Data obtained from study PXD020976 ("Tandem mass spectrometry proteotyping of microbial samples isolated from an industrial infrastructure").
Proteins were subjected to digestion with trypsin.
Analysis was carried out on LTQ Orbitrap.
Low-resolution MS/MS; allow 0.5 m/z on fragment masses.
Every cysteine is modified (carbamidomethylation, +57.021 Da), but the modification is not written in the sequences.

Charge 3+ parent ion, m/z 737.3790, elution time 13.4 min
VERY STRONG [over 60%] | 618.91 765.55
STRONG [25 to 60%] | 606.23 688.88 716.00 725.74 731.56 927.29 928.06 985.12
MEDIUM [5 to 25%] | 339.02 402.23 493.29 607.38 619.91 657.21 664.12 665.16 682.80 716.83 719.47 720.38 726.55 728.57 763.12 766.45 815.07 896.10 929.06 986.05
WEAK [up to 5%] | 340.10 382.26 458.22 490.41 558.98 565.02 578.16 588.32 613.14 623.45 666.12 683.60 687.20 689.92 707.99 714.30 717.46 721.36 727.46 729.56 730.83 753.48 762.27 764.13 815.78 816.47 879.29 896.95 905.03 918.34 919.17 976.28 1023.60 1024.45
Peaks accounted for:
402.23  y3
588.32  y5
816.47  y7
558.98  y9²⁺
623.45  y10²⁺
716.00  y12²⁺
765.55  y13²⁺
815.07  y14²⁺
927.29  y16²⁺
618.91  y16³⁺
985.12  y17²⁺
657.21  y17³⁺
905.03  b16²⁺
339.02  b3-H2O
896.10  b16-H2O²⁺
731.56  prec-H2O³⁺
Matches:
1) QLDPQVVGQEHYEVADRVK: near certain
PTMs: none
Formula: C96H152N28O32
Calculated monoisotopic mass: 2209.1127 Da
Precursor mass error: +1.1 ppm
Explained intensity: 49%
Bonds covered: 10 of 18
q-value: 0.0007
Protein match: ATP synthase subunit beta (atpD, A0AAW4QE12)
Position in protein: 352-370
Precursor neutral mass: 2209.115 Da
Order not shown by the fragments: Q1-L2, P4-Q5, G8-Q9, H11-Y12, E13-V14, A15-D16, R17-K19